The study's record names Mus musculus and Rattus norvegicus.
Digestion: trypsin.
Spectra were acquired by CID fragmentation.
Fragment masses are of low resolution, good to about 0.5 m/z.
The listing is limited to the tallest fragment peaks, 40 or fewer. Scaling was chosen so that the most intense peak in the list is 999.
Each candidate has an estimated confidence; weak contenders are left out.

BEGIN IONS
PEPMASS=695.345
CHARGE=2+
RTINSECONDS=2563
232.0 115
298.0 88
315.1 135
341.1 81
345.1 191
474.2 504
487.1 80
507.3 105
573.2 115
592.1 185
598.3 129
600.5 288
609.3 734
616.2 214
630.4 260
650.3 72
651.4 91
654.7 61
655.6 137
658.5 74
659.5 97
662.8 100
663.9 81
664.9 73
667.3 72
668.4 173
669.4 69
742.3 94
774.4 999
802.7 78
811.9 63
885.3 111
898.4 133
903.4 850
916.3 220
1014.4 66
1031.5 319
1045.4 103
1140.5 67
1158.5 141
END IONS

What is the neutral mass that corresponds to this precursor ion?
1388.675 Da = 2 × (m/z − 1.00728).

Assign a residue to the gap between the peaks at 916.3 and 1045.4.
The observed gap, 129.1, agrees with the residue mass of glutamate (E), 129.0.

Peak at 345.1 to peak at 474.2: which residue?
With a residue mass of 129.0, glutamate (E) matches the gap of 129.1.

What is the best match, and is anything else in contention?
* ATWQESGGVELGR: 0.99

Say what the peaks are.
232.0 y2+; 341.1 b3-H2O+; 345.1 y3+; 474.2 y4+; 487.1 b4+; 507.3 y10-H2O++; 573.2 y5+; 598.3 b5-H2O+; 609.3 y11++; 616.2 b5+; 630.4 y6+; 742.3 b7-H2O+; 774.4 y8+; 885.3 y9-H2O+; 898.4 b9-H2O+; 903.4 y9+; 916.3 b9+; 1014.4 y10-NH3+; 1031.5 y10+; 1045.4 b10+; 1140.5 b11-H2O+; 1158.5 b11+

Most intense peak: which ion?
The ion y8+ accounts for m/z 774.4: the last 8 residues (SGGVELGR), charge 1+.

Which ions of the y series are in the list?
y2, y3, y4, y5, y6, y8, y9, y10 and y11.

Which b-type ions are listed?
b4, b5, b9, b10 and b11.